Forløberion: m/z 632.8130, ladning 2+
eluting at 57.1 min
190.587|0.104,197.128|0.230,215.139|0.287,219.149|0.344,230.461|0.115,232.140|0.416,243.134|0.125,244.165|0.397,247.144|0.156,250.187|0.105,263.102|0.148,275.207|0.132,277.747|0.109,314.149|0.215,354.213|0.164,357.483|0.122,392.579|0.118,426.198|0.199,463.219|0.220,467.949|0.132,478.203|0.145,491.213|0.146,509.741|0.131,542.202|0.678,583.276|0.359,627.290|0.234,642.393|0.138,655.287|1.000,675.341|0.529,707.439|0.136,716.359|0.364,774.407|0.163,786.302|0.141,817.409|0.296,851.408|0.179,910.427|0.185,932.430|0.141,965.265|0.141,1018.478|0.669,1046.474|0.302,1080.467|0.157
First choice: VFDEVAKEN[Deamidated]GR
Chance of being right: 98%
Could also be: nothing close
Modified residues: deamidation on N9; Chemical formula: C54H85N15O20; Precursor mass error: +1.5 ppm; Backbone bonds with an ion: 5 of 10; Protein: 3-oxoacyl-[acyl-carrier-protein] reductase (fabG, Q8KAP0); Location: 71-81; Observed mass: 1263.611 Da
Annotation:
- 219.15: a2
- 232.14: y2
- 247.14: b2
- 463.22: a4
- 491.21: b4
- 509.74: y9^2
- 583.28: y10^2
- 675.34: y6
- 774.41: y7
- 1018.48: y9

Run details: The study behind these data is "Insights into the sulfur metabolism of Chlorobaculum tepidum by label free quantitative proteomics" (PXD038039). The sample under study is from Chlorobaculum tepidum TLS. Experimental condition: material: whole cell lysate; time: 40 hours post incubation. The peptides come from proteins digested with trypsin. For these spectra the fragmentation method was HCD.